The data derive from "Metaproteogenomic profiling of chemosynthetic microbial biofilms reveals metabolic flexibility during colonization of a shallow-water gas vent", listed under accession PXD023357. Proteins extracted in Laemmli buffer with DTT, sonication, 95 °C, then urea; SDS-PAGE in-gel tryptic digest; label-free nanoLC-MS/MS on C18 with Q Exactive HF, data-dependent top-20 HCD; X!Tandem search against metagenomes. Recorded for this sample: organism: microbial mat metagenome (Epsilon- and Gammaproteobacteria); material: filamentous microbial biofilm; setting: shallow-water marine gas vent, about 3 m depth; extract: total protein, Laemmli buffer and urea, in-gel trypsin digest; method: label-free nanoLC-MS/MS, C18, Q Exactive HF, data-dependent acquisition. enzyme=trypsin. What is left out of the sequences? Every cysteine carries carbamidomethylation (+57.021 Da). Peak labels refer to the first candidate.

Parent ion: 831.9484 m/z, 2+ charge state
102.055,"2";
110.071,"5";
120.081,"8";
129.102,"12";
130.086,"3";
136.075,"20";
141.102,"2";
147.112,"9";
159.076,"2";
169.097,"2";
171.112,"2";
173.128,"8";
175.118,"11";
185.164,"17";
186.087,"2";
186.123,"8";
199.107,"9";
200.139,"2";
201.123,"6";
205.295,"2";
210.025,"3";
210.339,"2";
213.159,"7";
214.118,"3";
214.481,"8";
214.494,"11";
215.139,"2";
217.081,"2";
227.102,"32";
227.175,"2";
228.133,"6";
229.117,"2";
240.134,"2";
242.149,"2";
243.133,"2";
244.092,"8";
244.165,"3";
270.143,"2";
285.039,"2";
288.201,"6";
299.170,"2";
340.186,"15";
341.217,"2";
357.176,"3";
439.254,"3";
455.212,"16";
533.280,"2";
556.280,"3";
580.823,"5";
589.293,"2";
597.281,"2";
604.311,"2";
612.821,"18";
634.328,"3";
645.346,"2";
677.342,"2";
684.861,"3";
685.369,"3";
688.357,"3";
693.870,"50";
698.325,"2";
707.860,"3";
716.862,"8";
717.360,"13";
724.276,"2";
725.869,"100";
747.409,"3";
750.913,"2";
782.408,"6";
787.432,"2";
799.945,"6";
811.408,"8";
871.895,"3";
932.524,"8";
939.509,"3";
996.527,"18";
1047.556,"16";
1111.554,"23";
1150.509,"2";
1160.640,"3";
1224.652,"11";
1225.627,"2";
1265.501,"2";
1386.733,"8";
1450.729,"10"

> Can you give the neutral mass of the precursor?
Computed: 1661.882 Da. Method: (m/z − 1.00728) × 2.

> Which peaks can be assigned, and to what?
y_1 = 175.118, y_5 = 597.281, y_6 = 698.325, y_7 = 811.408, y_8 = 939.509, y_9 = 996.527, y_10 = 1111.554, y_10(2+) = 556.280, y_11(2+) = 612.821, y_12(2+) = 677.342, y_13 = 1450.729, y_13(2+) = 725.869, y_14(2+) = 782.408, b_2 = 213.159, b_4 = 439.254, y_11-NH3(2+) = 604.311, y_13-H2O(2+) = 716.862, y_13-NH3(2+) = 717.360, a_2 = 185.164, internal TG = 159.076, internal GK = 186.123, internal PE-CO = 199.107, internal LD-CO = 201.123, internal LT = 215.139, internal PE = 227.102, internal LD = 229.117, internal EL = 243.133, internal IPE = 340.186, internal PELD = 455.212, immonium E = 102.055, immonium F = 120.081

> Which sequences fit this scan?
#1 VIPELDGKLTGMSFR: near certain, 99%

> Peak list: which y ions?
y1, y5, y6, y7, y8, y9, y10, y11, y12, y13 and y14.